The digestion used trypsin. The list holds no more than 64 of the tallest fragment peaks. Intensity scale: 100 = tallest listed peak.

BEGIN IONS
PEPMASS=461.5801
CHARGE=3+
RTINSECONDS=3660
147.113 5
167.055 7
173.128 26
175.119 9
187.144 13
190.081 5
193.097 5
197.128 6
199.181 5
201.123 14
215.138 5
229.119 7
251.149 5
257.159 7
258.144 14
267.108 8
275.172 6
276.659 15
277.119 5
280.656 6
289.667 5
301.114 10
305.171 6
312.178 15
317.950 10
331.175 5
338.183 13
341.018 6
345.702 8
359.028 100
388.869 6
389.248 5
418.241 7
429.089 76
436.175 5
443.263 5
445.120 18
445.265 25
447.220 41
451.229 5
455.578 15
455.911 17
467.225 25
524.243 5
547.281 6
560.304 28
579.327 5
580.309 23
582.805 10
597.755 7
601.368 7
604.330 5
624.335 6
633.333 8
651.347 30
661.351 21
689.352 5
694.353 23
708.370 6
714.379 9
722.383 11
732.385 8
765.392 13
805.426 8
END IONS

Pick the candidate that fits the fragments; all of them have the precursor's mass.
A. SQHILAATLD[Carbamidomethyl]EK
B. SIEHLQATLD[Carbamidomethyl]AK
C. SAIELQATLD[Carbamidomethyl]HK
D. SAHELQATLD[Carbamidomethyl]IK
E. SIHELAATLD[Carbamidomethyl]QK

E: SIHELAATLD[Carbamidomethyl]QK.

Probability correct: 90%
Peak assignments: 147.113 [y1], 275.172 [y2], 447.220 [y3], 560.304 [y4], 280.656 [y4++], 661.351 [y5], 331.175 [y5++], 732.385 [y6], 201.123 [b2], 338.183 [b3], 467.225 [b4], 580.309 [b5], 651.347 [b6], 722.383 [b7], 257.159 [y2-H2O], 258.144 [y2-NH3], 714.379 [y6-H2O], 582.805 [y10-H2O++], 633.333 [b6-H2O], 805.426 [b8-H2O], 173.128 [a2], 455.578 [p-H2O+++], 187.144 [TL-CO internal], 197.128 [TL-H2O internal], 215.138 [TL internal], 251.149 [IH internal], 267.108 [HE internal], 301.114 [D[Carbamidomethyl]Q internal], 451.229 [HELA internal], 455.911 [p-H2O+++ M+1]